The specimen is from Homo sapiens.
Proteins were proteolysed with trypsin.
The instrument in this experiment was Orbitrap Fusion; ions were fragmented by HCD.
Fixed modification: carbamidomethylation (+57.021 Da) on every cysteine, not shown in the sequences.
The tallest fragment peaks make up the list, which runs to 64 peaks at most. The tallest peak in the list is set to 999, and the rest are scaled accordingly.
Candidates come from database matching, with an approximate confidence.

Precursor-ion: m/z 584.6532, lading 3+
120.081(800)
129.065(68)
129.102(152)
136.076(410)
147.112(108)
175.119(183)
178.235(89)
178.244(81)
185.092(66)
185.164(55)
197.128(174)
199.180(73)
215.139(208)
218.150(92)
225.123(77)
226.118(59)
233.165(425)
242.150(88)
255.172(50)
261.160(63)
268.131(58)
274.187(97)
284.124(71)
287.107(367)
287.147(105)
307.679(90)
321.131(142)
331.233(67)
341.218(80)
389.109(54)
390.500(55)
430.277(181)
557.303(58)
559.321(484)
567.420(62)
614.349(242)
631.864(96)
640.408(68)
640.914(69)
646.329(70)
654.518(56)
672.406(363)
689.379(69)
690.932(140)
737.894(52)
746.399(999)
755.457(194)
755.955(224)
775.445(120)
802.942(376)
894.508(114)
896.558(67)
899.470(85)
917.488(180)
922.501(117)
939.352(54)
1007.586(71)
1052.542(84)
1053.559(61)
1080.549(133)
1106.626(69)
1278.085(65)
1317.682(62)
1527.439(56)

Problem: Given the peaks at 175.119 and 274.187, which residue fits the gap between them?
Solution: Here the gap is 99.068, a match for valine (V) with its residue mass of 99.068.

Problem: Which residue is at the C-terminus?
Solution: That is arginine (R).

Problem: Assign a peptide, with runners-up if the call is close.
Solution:
1) FLNDRLAN(+0.98)YLEKVR 0.90

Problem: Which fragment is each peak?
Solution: 120.081 -> imm(F) | 136.076 -> imm(Y) | 175.119 -> y1 | 233.165 -> a2 | 261.160 -> b2 | 274.187 -> y2 | 631.864 -> y10++ | 646.329 -> b5 | 689.379 -> y11++ | 746.399 -> y12++ | 802.942 -> y13++ | 922.501 -> y7 | 1106.626 -> y9

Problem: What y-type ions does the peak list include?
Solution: y1, y2, y7, y9, y10, y11, y12 and y13.

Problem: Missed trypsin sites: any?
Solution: 2 missed, following R5 and K12.